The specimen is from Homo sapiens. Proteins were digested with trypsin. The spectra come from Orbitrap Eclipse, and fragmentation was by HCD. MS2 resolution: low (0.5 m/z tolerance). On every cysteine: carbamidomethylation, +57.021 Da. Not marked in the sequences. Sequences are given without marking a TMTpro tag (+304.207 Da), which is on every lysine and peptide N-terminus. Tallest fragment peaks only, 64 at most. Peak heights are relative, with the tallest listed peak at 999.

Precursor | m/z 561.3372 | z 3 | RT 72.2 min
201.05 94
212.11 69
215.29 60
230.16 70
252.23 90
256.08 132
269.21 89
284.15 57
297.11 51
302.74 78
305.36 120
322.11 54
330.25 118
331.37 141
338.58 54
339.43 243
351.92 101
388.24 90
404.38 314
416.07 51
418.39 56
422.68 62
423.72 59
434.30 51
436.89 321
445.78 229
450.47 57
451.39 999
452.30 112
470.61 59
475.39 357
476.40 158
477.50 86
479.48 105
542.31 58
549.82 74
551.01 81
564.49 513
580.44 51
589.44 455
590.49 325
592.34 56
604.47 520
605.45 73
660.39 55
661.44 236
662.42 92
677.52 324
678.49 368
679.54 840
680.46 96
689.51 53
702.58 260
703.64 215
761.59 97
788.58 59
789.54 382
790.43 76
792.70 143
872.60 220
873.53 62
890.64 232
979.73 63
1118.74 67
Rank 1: VAEGQTLDLK
Confidence in the match: 0.99
Not ruled out: nothing close
Mods: only the fixed ones | Molecular formula: C62[13C]14H130N14[15N]4O23 | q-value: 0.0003 | Protein's organism: Homo sapiens
Identified fragments:
201.05 94 unassigned
212.11 69 unassigned
215.29 60 unassigned
230.16 70 unassigned
252.23 90 unassigned
256.08 132 unassigned
269.21 89 unassigned
284.15 57 unassigned
297.11 51 unassigned
302.74 78 unassigned
305.36 120 unassigned
322.11 54 unassigned
330.25 118 unassigned
331.37 141 b4++ or y3-H2O++
338.58 54 unassigned
339.43 243 unassigned
351.92 101 unassigned
388.24 90 unassigned
404.38 314 b1
416.07 51 unassigned
418.39 56 unassigned
422.68 62 unassigned
423.72 59 unassigned
434.30 51 y1-NH3
436.89 321 b6-H2O++
445.78 229 b6++
450.47 57 unassigned
451.39 999 y1
452.30 112 y1 isotope
470.61 59 unassigned
475.39 357 b2
476.40 158 unassigned
477.50 86 unassigned
479.48 105 unassigned
542.31 58 unassigned
549.82 74 unassigned
551.01 81 b8-H2O++
564.49 513 y2
580.44 51 unassigned
589.44 455 unassigned
590.49 325 unassigned
592.34 56 unassigned
604.47 520 b3 or y8++
605.45 73 unassigned
660.39 55 unassigned
661.44 236 b4
662.42 92 b4 isotope
677.52 324 unassigned
678.49 368 unassigned
679.54 840 y3
680.46 96 y3 isotope
689.51 53 unassigned
702.58 260 unassigned
703.64 215 unassigned
761.59 97 unassigned
788.58 59 unassigned
789.54 382 b5
790.43 76 b5 isotope
792.70 143 y4
872.60 220 b6-H2O
873.53 62 unassigned
890.64 232 b6
979.73 63 unassigned
1118.74 67 b8